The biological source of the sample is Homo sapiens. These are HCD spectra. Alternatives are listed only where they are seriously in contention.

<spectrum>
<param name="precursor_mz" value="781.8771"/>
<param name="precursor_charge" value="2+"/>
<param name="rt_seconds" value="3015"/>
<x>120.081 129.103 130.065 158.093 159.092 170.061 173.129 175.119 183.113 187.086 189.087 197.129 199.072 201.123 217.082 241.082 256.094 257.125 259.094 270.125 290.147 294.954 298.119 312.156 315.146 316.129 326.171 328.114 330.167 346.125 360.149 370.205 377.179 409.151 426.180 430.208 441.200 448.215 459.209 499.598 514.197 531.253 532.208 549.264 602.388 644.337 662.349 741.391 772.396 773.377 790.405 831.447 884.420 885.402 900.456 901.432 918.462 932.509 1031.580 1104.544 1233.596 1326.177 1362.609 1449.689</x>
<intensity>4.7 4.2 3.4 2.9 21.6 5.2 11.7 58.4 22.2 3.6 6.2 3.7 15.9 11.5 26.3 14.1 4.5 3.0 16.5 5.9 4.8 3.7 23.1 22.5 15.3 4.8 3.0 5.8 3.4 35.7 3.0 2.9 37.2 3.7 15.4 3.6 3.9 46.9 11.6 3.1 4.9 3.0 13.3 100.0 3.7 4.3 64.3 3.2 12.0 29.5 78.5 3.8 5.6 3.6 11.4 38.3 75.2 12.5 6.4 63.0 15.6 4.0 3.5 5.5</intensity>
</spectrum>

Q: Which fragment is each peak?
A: 158.093: y1-NH3+, 159.092: imm(W), 173.129: a2+, 175.119: y1+, 183.113: b2-H2O+, 189.087: int(SE-CO), 199.072: int(SE-H2O), 201.123: b2+, 217.082: int(SE), 241.082: int(EE-H2O), 257.125: int(QQ), 259.094: int(EE), 290.147: y2+, 298.119: int(EW-H2O), 312.156: b3-H2O+, 315.146: int(WQ), 316.129: int(EW), 328.114: int(SEE-H2O), 330.167: b3+, 346.125: int(SEE), 360.149: y3-NH3+, 377.179: y3+, 430.208: y4-H2O+, 441.200: b4-H2O+, 448.215: y4+, 459.209: b4+, 531.253: y5-H2O+, 532.208: int(SEEW), 549.264: y5+, 644.337: y6-H2O+, 662.349: y6+, 772.396: y7-H2O+, 790.405: y7+, 900.456: y8-H2O+, 901.432: y8-NH3+, 918.462: y8+, 1104.544: y9+, 1233.596: y10+

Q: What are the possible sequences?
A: ISEEWQQLTASDR (firm, 99%)

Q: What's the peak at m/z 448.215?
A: At m/z 448.215: y4+, corresponding to the last 4 residues (ASDR), charge 1+.

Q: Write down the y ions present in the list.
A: y1, y2, y3, y4, y5, y6, y7, y8, y9 and y10.

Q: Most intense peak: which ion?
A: The peak at m/z 549.264 belongs to y5+, i.e. the last 5 residues (TASDR), charge 1+.

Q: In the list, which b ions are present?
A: b2, b3 and b4.